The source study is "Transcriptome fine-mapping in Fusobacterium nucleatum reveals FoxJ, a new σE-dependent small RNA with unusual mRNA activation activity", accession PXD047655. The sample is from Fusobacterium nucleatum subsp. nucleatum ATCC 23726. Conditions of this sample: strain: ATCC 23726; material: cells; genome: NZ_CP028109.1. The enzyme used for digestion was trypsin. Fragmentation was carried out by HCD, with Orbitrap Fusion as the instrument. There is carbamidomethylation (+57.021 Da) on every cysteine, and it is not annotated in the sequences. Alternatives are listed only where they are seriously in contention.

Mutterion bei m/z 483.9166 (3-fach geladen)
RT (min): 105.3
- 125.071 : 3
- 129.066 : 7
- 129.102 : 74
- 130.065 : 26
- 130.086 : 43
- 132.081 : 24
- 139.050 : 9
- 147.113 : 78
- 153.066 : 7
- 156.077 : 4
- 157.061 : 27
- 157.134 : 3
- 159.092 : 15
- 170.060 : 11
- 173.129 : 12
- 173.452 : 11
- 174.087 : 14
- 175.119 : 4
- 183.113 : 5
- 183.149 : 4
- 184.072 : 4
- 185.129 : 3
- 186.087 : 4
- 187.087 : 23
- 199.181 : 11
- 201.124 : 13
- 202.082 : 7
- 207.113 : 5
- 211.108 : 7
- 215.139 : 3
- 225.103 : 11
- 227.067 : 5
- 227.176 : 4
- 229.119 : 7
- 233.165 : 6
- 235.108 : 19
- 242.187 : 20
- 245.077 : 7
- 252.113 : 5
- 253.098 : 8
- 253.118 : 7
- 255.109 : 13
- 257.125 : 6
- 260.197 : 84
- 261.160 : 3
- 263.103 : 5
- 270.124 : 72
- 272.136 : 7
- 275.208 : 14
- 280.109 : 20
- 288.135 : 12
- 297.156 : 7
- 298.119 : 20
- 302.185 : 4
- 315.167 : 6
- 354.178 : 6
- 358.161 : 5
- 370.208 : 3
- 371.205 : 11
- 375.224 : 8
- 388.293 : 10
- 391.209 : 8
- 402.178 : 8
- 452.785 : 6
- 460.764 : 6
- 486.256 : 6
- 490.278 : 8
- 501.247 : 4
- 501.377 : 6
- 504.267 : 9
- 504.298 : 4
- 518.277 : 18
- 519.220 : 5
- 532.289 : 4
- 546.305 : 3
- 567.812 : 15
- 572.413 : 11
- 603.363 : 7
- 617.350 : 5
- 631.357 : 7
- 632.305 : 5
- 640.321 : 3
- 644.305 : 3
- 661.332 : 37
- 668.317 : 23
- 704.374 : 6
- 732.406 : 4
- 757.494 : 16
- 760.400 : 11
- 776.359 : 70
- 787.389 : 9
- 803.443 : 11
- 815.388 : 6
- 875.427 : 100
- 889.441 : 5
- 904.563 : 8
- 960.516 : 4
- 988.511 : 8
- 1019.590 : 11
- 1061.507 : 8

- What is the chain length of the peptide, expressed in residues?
  11 amino acid residues.

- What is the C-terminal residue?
  That is lysine (K).

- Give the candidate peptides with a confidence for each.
  - EWVDRFIEDLK (99%)

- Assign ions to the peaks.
  y1 at 147.113; y2 at 260.197; y3 at 375.224; y4 at 504.267; y5 at 617.350; y7 2+ at 460.764; y8 2+ at 518.277; y9 2+ at 567.812; y1-H2O at 129.102; y1-NH3 at 130.086; y2-H2O at 242.187; y4-H2O at 486.256; b2-H2O at 298.119; b5-H2O at 668.317; b6-H2O at 815.388; a2 at 288.135; internal IED at 358.161; internal VDR at 371.205; internal DRFI at 532.289; internal RFIE at 546.305; W immonium at 159.092

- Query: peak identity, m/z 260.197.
  The peak at m/z 260.197 is y2: the last 2 residues (LK), charge 1+.

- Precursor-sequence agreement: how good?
  Taking 483.9173 as the calculated m/z, the error equals -1.4 ppm.

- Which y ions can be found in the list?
  y1, y2, y3, y4, y5, y7, y8 and y9.

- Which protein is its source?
  AlgX/AlgJ SGNH hydrolase-like domain-containing protein (HMPREF0397_1937, D5RFF2), residues 158 to 168.